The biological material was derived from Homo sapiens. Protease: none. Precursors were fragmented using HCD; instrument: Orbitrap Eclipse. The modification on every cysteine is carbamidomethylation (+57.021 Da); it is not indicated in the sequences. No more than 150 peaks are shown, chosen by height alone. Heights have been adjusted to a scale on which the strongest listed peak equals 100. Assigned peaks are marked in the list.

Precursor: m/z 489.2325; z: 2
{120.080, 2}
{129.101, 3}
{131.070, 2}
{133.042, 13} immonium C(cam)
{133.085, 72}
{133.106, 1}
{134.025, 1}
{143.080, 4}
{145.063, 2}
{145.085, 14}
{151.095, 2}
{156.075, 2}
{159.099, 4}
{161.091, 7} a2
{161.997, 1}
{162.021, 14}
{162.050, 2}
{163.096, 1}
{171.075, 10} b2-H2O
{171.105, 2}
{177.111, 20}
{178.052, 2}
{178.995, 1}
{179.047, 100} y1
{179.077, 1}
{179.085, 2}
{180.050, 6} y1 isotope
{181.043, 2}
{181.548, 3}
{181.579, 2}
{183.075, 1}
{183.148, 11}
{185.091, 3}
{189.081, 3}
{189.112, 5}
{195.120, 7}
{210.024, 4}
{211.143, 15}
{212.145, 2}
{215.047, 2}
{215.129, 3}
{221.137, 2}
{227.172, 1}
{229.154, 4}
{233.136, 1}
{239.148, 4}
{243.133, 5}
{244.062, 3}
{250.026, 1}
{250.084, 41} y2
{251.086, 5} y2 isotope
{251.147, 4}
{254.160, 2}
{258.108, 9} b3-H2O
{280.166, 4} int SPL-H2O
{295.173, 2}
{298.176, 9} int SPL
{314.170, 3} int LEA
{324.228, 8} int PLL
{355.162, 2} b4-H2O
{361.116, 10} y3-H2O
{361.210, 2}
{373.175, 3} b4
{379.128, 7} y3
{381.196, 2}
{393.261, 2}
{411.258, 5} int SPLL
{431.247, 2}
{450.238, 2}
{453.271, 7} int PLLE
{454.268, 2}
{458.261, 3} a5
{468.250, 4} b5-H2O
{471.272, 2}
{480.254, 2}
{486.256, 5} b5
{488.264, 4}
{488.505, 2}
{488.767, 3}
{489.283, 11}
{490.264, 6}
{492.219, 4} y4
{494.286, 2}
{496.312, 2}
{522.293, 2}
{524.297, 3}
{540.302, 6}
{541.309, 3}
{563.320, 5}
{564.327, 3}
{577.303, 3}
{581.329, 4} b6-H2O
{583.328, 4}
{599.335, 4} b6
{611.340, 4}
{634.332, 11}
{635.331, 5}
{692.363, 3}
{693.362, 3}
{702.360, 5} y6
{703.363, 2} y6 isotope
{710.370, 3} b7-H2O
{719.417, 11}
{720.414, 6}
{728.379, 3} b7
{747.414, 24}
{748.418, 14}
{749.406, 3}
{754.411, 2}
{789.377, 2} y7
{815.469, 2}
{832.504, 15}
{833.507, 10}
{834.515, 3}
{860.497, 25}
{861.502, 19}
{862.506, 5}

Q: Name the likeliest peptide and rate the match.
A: STSPLLEAC [near certain, 99%]

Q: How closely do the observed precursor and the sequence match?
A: That is an error of -3.2 ppm, since the calculated m/z is 489.2341.

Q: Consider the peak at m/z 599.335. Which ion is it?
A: The peak at m/z 599.335 is b6: the first 6 residues (STSPLL), charge 1+.